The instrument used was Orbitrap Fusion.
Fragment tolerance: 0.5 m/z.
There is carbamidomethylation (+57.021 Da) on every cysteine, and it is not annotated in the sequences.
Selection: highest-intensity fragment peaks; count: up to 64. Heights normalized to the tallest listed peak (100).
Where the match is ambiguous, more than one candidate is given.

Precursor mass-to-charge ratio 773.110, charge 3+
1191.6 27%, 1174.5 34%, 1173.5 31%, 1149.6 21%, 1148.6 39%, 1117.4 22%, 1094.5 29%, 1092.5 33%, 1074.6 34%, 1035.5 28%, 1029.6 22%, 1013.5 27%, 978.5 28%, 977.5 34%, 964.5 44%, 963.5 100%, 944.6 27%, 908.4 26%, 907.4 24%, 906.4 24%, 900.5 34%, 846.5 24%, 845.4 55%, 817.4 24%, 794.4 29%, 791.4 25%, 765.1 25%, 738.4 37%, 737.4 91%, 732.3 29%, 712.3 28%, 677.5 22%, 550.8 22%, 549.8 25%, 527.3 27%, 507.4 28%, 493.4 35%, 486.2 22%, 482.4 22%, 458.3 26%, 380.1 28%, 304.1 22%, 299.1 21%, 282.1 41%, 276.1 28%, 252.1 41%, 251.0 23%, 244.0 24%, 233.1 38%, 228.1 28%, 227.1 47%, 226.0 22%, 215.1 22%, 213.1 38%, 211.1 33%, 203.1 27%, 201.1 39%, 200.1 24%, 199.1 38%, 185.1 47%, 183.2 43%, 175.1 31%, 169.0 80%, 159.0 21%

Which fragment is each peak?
[(252.1, "y2+"), (380.1, "y4+"), (527.3, "y5+"), (737.4, "y7+"), (963.5, "y9+"), (482.4, "y9++"), (1092.5, "y10+"), (1191.6, "y11+"), (906.4, "y16++"), (169.0, "b2+"), (282.1, "b3+"), (900.5, "b8+"), (1013.5, "b9+"), (507.4, "b9++"), (791.4, "b14++"), (765.1, "y14-H2O++"), (738.4, "y7+ M+1"), (964.5, "y9+ M+1")]

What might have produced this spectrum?
APIPQK[+8.0142]QEILVEPEPLFGAPK[+8.0142] - 99%

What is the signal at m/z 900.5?
m/z 900.5 is due to b8+, that is, the first 8 residues (APIPQKQE), charge 1+.